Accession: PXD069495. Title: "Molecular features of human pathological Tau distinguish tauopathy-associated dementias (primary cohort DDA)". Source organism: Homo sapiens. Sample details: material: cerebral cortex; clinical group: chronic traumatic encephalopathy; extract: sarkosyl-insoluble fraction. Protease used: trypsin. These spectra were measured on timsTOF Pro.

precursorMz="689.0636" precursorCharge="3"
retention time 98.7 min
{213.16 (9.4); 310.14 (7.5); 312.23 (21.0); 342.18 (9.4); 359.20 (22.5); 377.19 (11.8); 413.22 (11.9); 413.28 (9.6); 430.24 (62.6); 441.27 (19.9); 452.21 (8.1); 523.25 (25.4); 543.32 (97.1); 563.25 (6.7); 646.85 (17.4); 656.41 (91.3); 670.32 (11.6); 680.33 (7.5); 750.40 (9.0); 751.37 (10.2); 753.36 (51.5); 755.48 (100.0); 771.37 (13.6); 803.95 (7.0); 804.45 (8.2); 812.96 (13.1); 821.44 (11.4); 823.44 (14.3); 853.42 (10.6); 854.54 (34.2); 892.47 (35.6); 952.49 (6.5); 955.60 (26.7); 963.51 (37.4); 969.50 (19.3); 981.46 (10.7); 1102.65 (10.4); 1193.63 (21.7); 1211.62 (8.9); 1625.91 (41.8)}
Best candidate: IVVEPPDAAAFTVVLLAPSR, 99%
Mods: none | Formula: C96H157N23O27 | Explained intensity: 75% | Source protein: Ras-specific guanine nucleotide-releasing factor 2 (RASGRF2, O14827) | Position in protein: 554-573 | Order not shown by the fragments: I1-V2, P5-D7, P18-R20
Assigned peaks:
{213.16 (9.4) b2; 310.14 (7.5) none; 312.23 (21.0) b3; 342.18 (9.4) y3-NH3; 359.20 (22.5) y3; 377.19 (11.8) none; 413.22 (11.9) y4-NH3; 413.28 (9.6) a4; 430.24 (62.6) y4; 441.27 (19.9) b4; 452.21 (8.1) int(PPDAA); 523.25 (25.4) int(PPDAAA); 543.32 (97.1) y5; 563.25 (6.7) none; 646.85 (17.4) none; 656.41 (91.3) y6; 670.32 (11.6) none; 680.33 (7.5) none; 750.40 (9.0) b7; 751.37 (10.2) none; 753.36 (51.5) none; 755.48 (100.0) y7; 771.37 (13.6) none; 803.95 (7.0) y16-H2O++; 804.45 (8.2) y16-NH3++; 812.96 (13.1) y16++; 821.44 (11.4) b8; 823.44 (14.3) none; 853.42 (10.6) none; 854.54 (34.2) y8; 892.47 (35.6) b9; 952.49 (6.5) none; 955.60 (26.7) y9; 963.51 (37.4) b10; 969.50 (19.3) none; 981.46 (10.7) none; 1102.65 (10.4) y10; 1193.63 (21.7) b12-H2O; 1211.62 (8.9) b12; 1625.91 (41.8) none}